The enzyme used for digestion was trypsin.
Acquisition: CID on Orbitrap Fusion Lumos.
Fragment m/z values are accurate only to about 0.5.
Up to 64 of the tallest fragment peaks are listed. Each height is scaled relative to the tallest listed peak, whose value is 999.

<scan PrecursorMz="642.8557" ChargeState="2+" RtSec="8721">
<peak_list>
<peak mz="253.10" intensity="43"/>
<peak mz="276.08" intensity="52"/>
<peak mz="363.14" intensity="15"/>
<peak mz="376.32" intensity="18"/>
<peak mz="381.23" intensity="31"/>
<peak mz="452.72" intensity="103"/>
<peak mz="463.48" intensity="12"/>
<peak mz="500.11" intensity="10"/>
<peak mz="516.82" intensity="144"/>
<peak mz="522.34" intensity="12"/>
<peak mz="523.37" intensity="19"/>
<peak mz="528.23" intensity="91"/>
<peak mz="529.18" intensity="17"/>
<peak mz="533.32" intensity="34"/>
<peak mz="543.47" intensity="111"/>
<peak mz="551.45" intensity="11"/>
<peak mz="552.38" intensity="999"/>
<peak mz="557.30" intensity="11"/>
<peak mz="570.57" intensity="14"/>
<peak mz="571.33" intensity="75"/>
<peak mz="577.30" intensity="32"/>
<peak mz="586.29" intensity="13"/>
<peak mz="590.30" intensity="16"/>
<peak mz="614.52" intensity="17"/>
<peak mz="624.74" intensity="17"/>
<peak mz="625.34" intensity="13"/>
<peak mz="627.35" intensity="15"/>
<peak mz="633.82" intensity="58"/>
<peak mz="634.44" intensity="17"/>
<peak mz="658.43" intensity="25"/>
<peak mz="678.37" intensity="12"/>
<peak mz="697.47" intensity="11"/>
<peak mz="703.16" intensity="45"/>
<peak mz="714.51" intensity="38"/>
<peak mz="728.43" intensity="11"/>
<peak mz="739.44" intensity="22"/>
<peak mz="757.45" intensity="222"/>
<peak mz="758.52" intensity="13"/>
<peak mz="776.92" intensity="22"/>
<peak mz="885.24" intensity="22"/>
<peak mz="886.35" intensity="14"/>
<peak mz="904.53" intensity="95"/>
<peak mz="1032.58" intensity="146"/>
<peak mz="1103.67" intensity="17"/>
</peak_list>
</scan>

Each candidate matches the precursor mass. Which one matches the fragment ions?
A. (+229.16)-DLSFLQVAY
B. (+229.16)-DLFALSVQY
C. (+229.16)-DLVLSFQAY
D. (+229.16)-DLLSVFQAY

It's D: (+229.16)-DLLSVFQAY. Matched fragment ions of the b and y series: 3 for A, 1 for B, 9 for C and 11 for D.

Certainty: 99%
Peak annotations: 757.45 b5; 1032.58 b7; 543.47 a3; 904.53 b6; 528.23 y4; 571.33 b3; 633.82 precursor-18^2; 253.10 y2; 714.51 y6; 381.23 y3; 658.43 b4; 739.44 b5-18; 1103.67 b8; 529.18 y4 M+1; 758.52 b5 M+1